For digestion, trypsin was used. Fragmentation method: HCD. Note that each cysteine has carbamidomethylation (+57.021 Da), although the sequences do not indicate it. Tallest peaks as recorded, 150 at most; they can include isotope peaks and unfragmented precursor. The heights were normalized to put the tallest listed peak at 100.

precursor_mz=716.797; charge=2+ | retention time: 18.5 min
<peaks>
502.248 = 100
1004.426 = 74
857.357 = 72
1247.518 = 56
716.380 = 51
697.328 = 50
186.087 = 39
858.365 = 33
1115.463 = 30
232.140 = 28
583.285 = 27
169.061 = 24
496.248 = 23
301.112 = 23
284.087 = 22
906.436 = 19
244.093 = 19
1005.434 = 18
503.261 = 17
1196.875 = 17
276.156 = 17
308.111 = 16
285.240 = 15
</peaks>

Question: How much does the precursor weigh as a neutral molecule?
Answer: Evaluating 2 × (m/z − 1.00728) gives 1431.579 Da.

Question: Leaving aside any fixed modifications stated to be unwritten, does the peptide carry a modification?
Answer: No reportable modification.

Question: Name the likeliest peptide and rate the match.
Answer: GQDQFCNSTYGR 99%

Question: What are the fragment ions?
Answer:
1004.426  y8+
857.357  y7+
1247.518  y10+
697.328  y6+
186.087  b2+
858.365  y7+ isotope
1115.463  y9-NH3+
232.140  y2+
583.285  y5+
169.061  b2-NH3+
496.248  y4+
301.112  b3+
284.087  b3-NH3+
244.093  internal QD
1005.434  y8+ isotope

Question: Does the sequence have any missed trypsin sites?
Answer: No, none.

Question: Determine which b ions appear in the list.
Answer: b2 and b3.

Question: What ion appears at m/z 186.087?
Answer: The identity of the m/z 186.087 peak is b2+: the first 2 residues (GQ), charge 1+.

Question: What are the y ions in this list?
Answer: y2, y4, y5, y6, y7, y8 and y10.